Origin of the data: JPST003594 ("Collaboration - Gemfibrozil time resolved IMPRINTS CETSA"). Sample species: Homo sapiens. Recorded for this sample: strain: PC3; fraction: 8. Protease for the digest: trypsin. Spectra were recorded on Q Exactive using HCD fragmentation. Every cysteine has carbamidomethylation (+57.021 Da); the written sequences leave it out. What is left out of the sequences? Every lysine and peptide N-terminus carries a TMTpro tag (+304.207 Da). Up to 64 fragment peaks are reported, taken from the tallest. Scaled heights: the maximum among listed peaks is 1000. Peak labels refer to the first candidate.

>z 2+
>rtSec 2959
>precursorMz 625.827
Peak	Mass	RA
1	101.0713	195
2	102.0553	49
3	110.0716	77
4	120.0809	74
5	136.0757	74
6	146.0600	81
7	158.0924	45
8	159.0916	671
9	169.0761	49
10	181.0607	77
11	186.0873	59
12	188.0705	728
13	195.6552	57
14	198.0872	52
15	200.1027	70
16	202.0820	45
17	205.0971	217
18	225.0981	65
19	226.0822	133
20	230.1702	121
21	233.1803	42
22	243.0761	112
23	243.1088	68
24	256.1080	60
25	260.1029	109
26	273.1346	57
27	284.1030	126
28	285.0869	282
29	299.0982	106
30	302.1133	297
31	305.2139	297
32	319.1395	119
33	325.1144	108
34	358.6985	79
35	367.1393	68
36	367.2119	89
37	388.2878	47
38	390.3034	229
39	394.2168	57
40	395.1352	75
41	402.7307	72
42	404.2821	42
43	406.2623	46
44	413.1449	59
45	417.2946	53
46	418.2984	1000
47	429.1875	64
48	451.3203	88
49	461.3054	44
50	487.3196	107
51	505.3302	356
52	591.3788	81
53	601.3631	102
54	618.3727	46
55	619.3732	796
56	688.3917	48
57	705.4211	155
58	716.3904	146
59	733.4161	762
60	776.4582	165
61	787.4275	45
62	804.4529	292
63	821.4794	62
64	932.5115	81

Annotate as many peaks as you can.
205.10 y1, 319.14 y2, 418.30 b1, 505.33 b2, 619.37 b3, 733.42 b4, 804.45 b5, 932.51 b6, 302.11 y2-NH3, 429.19 y3-H2O, 487.32 b2-H2O, 601.36 b3-H2O, 716.39 b4-NH3, 787.43 b5-NH3, 390.30 a1, 591.38 a3, 705.42 a4, 776.46 a5, 158.09 int(NA-CO), 186.09 int(NA), 200.10 int(AQ), 202.08 int(SN), 243.11 int(QN), 101.07 imm. Q, 159.09 imm. W, 305.21 whole tag

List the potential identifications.
LSNNAQNW
Confidence in the match: firm